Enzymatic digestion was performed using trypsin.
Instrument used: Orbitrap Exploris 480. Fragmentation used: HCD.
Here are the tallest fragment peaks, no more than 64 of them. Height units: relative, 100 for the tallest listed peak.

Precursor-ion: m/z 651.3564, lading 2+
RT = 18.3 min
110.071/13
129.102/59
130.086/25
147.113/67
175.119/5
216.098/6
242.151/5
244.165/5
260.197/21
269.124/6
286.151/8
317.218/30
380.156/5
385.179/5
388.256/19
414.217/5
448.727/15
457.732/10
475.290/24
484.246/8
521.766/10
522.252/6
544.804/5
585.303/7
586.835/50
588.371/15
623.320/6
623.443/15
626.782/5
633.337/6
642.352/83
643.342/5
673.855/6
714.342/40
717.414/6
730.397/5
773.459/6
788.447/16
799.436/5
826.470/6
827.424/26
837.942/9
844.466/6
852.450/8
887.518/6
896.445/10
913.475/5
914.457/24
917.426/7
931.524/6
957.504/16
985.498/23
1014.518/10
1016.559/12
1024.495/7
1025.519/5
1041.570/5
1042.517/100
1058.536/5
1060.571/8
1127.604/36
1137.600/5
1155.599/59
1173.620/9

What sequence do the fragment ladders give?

The precursor m/z of 651.3564 at charge 2+ translates to a neutral mass of 1300.698 Da.

Reading from the C-terminal end, the y series starts at water plus a proton (19.018):
y1 147.113: +128.095 = K
y2 260.197: +113.084 = L/I
y3 317.218: +57.021 = G
y4 388.256: +71.038 = A
y5 475.290: +87.034 = S
y6 588.371: +113.081 = L/I
y7 717.414: +129.043 = E
y8 788.447: +71.033 = A
y9 887.518: +99.071 = V
y10 1016.559: +129.041 = E
Step from the final y ion to the whole peptide (MH+): 285.15 = a gap consistent with E + R, or V + W

b series, read from the N-terminus, beginning at a proton (1.007):
b2 286.151: +285.144 = a gap consistent with E + R, or V + W
b ion 585.303: +299.152 = a gap consistent with L/I + W
b ion 714.342: +129.039 = E
b ion 827.424: +113.082 = L/I
b ion 914.457: +87.033 = S
b ion 985.498: +71.041 = A
b ion 1042.517: +57.019 = G
b ion 1155.599: +113.082 = L/I
Delta (MH+ - H2O - last b): 128.10 = K

What the steps support is [285.144 Da]EVAELSAGLK; they leave the rest open. Each L may be isoleucine.

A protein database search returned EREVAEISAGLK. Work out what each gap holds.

The gap of 285.144 is ER, calculated 285.144.
Whole peptide: calculated 1300.699 Da, measured 1300.698.

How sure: secure
Ion assignments: y1 = 147.113, y2 = 260.197, y3 = 317.218, y4 = 388.256, y5 = 475.290, y6 = 588.371, y7 = 717.414, y8 = 788.447, y9 = 887.518, y10 = 1016.559, y11++ = 586.835, b2 = 286.151, b5 = 585.303, b6 = 714.342, b7 = 827.424, b7++ = 414.217, b8 = 914.457, b8++ = 457.732, b9 = 985.498, b10 = 1042.517, b10++ = 521.766, b11 = 1155.599, y1-H2O = 129.102, y1-NH3 = 130.086, b2-NH3 = 269.124, b8-H2O = 896.445, b8-H2O++ = 448.727, b9-H2O++ = 484.246, b11-H2O = 1137.600, a7 = 799.436, a9 = 957.504, a10 = 1014.518, a11 = 1127.604, precursor-H2O++ = 642.352, SAG internal = 216.098, AGL internal = 242.151